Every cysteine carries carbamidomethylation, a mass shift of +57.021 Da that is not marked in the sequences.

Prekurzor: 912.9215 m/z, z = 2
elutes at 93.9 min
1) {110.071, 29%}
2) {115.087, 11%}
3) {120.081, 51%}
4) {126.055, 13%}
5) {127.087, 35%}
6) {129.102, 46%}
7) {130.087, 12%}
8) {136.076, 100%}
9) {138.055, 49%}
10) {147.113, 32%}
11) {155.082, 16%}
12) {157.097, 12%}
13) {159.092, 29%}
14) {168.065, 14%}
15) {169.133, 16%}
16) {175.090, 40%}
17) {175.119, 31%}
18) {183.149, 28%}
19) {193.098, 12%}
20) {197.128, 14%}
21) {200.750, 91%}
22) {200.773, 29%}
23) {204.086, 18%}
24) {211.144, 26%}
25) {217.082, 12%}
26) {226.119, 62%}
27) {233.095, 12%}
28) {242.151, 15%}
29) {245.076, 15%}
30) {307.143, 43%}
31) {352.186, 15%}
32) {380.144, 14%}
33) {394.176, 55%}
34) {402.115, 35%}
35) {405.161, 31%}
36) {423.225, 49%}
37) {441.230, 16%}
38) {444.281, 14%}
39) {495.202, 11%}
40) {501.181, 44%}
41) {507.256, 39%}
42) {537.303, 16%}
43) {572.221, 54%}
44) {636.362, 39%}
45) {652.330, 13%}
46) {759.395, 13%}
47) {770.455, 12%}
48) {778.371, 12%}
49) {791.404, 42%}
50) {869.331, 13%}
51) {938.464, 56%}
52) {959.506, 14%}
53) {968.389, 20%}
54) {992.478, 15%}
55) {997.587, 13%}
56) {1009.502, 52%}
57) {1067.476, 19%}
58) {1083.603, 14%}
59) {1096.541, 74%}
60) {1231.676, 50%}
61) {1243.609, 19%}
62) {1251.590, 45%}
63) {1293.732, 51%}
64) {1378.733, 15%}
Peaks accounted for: y1+ 147.113, y2+ 307.143, y3+ 394.176, y4+ 507.256, y7+ 791.404, y8+ 938.464, y9+ 1009.502, y10+ 1096.541, y11+ 1243.609, y1-H2O+ 129.102, y1-NH3+ 130.087, y9-NH3+ 992.478, a2+ 175.090, YDT internal 380.144, imm. F 120.081, imm. Y 136.076
Candidate: AMYDTFSAFGNILSCK
P(correct): 0.99
PTMs: only the fixed ones
Chemical formula: C81H121N19O25S2
Theoretical neutral mass: 1823.8222 Da
Matched intensity: 36%
Protein: Polyadenylate-binding protein (LOC412602, A0A7M7LMV6)
Location: 114-129
Observed mass: 1823.828 Da
Residues the ladder does not order: A1-T5, G10-I12

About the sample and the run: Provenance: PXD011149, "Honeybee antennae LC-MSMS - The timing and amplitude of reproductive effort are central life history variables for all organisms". Sample origin: Apis mellifera. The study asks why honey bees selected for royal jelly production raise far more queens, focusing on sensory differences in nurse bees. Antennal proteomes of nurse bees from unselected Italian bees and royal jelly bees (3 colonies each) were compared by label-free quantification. Proteins were subjected to digestion with trypsin. Run on Q Exactive.